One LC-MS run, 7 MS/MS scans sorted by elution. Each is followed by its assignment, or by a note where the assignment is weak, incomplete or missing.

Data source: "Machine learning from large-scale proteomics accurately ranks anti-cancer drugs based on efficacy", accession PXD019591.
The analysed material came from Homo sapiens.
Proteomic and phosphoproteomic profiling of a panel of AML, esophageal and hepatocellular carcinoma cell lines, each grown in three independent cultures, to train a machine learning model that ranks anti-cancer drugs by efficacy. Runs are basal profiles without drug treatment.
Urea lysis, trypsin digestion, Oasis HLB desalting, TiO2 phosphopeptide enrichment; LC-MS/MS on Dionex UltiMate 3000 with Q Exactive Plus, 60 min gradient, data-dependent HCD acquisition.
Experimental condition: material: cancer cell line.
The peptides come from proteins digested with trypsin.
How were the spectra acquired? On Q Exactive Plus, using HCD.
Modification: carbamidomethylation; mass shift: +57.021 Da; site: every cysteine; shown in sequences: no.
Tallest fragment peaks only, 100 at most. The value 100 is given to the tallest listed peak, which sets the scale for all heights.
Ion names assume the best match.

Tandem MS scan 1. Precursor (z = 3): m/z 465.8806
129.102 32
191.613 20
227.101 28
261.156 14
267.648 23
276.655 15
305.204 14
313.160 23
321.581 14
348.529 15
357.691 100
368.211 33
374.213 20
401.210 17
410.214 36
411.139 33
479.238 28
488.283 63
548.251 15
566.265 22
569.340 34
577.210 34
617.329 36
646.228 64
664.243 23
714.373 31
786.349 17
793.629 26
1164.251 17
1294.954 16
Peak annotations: 261.156: y2 +NK, 488.283: y4 +LN, 617.329: y5 +E, 714.373: y6 +P, 357.691: y6++, 401.210: y7++ +S, 411.139: b3 +SRS[Phospho], 129.102: y1-H2O, 313.160: b3-H3PO4, 410.214: b4-H3PO4, 577.210: b5-H2O, 664.243: b6-H2O, 227.101: int(PE)
Best candidate: SRS[Phospho]PSSPELNNK
ID confidence: 80%
Lower-ranked matches: S[Phospho]RSPSSPELNNK, probability 15%
These differ only in where the modification sits.

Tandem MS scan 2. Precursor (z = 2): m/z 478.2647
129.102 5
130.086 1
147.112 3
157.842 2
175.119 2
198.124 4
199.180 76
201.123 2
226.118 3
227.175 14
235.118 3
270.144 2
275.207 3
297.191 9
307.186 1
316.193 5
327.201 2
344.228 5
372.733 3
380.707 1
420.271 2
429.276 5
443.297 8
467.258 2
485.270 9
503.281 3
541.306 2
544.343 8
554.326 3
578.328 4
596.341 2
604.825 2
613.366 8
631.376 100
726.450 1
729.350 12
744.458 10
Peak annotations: 147.112: y1 +K, 275.207: y2 +K, 729.350: y6, 227.175: b2 +LI, 129.102: y1-H2O, 130.086: y1-NH3, 344.228: y3-H3PO4, 443.297: y4-H3PO4, 544.343: y5-H3PO4, 631.376: y6-H3PO4, 316.193: y6-H3PO4++, 744.458: y7-H3PO4, 372.733: y7-H3PO4++, 199.180: a2, 429.276: precursor-H3PO4++, 201.123: int(IS)
Best candidate: LISTVS[Phospho]KK
ID confidence: 95%

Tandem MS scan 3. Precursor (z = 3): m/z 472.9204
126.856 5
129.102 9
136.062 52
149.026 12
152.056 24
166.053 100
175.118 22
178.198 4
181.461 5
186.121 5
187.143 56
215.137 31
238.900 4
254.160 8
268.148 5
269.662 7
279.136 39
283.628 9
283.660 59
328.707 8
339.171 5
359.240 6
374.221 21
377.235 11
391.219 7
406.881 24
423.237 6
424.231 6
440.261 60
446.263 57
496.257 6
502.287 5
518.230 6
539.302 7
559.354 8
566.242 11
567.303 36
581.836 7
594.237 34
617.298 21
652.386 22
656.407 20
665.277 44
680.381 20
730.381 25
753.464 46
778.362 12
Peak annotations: 175.118: y1 +R, 359.240: y3 +AL, 559.354: y5 +SL, 656.407: y6 +P, 328.707: y6++, 753.464: y7 +P, 377.235: y7++, 254.160: b2 +RP, 581.836: y11-H3PO4++, 283.660: b5-H3PO4++, 424.231: b8-H3PO4++, 440.261: precursor-H3PO4+++
Best candidate: RPSRS[Phospho]PPSLALR
ID confidence: 90%
Lower-ranked matches: RPS[Phospho]RSPPSLALR, probability 5%
These differ only in where the modification sits.

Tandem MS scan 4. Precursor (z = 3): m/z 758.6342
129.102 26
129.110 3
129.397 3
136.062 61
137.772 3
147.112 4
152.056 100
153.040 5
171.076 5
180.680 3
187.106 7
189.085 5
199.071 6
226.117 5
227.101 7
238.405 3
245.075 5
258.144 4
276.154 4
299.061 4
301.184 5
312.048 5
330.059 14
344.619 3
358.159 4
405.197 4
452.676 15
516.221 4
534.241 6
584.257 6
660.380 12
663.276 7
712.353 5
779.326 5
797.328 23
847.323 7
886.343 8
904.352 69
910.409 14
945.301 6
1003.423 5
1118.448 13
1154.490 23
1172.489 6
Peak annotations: 147.112: y1 +K, 276.154: y2 +E, 405.197: y3 +E, 534.241: y4 +E, 663.276: y5 +E, 945.301: y7 +S[Phospho]D, 1172.489: b10, 129.102: y1-H2O, 258.144: y2-H2O, 516.221: y4-H2O, 847.323: y7-H3PO4, 904.352: y8-H3PO4, 452.676: y8-H3PO4++, 1003.423: y9-H3PO4, 1118.448: y10-H3PO4, 199.071: b2-H2O, 797.328: b7-H2O, 910.409: b8-H2O, 1154.490: b10-H2O, 189.085: a2, 227.101: int(PE), 245.075: int(ED), 358.159: int(IED), 584.257: int(PEIED)
Best candidate: ESEDKPEIEDVGS[Phospho]DEEEEK isolated at M+1
ID confidence: 90%

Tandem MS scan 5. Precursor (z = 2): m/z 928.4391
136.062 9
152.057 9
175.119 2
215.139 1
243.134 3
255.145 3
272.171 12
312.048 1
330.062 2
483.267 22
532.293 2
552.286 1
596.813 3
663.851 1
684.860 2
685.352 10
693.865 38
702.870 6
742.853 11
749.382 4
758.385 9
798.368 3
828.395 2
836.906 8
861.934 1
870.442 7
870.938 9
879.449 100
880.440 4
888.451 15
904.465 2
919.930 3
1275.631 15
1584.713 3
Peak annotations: 175.119: y1 +R, 272.171: y2 +P, 483.267: y4 +PN, 742.853: y12++, 243.134: b2 +LE, 1584.713: b13, 255.145: y2-NH3, 552.286: y5-H3PO4, 532.293: y9-H3PO4++, 596.813: y10-H3PO4++, 693.865: y12-H3PO4++, 758.385: y13-H3PO4++, 798.368: y13-H2O++, 1275.631: b11-H3PO4, 215.139: a2, 879.449: precursor-H3PO4++, 919.930: precursor-NH3++
Best candidate: LEEPPELNRQS[Phospho]PNPR
ID confidence: 99%

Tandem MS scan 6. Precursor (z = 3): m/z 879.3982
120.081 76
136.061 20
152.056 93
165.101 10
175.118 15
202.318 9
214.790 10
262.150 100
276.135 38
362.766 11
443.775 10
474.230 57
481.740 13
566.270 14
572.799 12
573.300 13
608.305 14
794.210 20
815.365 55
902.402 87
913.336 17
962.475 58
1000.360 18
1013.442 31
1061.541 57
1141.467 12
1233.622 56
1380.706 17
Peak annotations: 175.118: y1 +R, 262.150: y2 +S, 474.230: y4 +PD, 913.336: y8, 1000.360: y9 +S, 566.270: b5, 962.475: b9, 481.740: b9++, 1061.541: b10 +V, 1233.622: b12 +TA, 815.365: y8-H3PO4, 608.305: b12-H2O++, 276.135: int(FQ), 120.081: Imm-F
Best candidate: SPLMHPDALVTAFQQSGSQS[Phospho]PDSR
ID confidence: 80%
Lower-ranked matches: SPLMHPDALVTAFQQSGS[Phospho]QSPDSR, probability 10%
These differ only in where the modification sits.

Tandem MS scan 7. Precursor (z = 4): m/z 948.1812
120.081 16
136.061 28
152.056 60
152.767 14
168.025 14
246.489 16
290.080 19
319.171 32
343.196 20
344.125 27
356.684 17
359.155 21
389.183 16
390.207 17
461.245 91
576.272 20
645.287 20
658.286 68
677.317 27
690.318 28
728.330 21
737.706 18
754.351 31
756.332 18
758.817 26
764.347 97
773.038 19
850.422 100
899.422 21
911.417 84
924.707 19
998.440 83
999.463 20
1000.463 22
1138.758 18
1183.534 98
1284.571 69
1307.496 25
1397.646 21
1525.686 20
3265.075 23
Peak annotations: 319.171: y3 +GSR, 390.207: y4 +A, 461.245: y5 +A, 576.272: y6 +D, 677.317: y7 +T, 764.347: y8 +S, 911.417: y9 +F, 998.440: y10 +S, 1183.534: y12 +GQ, 1284.571: y13 +T, 1397.646: y14 +L, 690.318: y14-H2O++, 754.351: y15-H2O++, 359.155: b4-H3PO4, 343.196: int(QLT), 344.125: int(PMD), 658.286: int(PMDSNL), 120.081: Imm-F
Best candidate: STST[Phospho]PNVHMVSTTAPMDSNLIQLTGQSFSTDAAGSR
ID confidence: 30%
Lower-ranked matches: S[Phospho]TSTPNVHMVSTTAPMDSNLIQLTGQSFSTDAAGSR, probability 20%; STS[Phospho]TPNVHMVSTTAPMDSNLIQLTGQSFSTDAAGSR, probability 15%; STSTPNVHMVS[Phospho]TTAPMDSNLIQLTGQSFSTDAAGSR, probability 10%; something unlisted, probability 25%
These differ only in where the modification sits.